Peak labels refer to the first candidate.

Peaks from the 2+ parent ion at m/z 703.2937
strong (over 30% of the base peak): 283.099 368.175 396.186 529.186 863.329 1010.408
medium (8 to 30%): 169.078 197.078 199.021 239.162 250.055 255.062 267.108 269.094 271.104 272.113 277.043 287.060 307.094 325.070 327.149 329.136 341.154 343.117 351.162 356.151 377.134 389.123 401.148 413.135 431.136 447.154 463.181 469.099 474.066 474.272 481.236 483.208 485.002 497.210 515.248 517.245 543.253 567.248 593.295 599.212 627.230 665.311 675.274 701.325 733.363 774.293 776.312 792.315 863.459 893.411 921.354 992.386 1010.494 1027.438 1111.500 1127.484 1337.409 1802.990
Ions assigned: b3 (283.099) | y3 (356.151) | int VMH (368.175) | b4 (396.186) | b5 (543.253) | y7 (776.312) | y8 (863.329) | y9-18 (992.386) | y9 (1010.408)
Putative IDs:
1. (-17.03)-QGNIFSCSVMHEA (prob. 0.90)
PTMs: cyclisation to pyroglutamate on the N-terminus
Formula: C59H88N16O20S2
Calculated monoisotopic mass: 1404.5802 Da
Mass error: -5.2 ppm
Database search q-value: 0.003
Protein match: Immunoglobulin heavy constant gamma 3 (IGHG3, P01860)
Protein positions: 349-361
Organism: Homo sapiens
Observed mass: 1404.573 Da

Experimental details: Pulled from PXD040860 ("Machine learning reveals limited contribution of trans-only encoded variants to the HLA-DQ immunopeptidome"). Sample origin: Homo sapiens. Sample conditions: run type: fraction series; strain: IHW09052; material: HLA-homozygous B lymphoblastoid cells; medium: RPMI with 15% fetal bovine serum and sodium pyruvate; extract: HLA-DQ-bound peptides (SPVL3 antibody affinity eluate); fraction: RP-HPLC fraction 22. These peptides were analyzed without prior protease digestion. Run on TripleTOF 5600.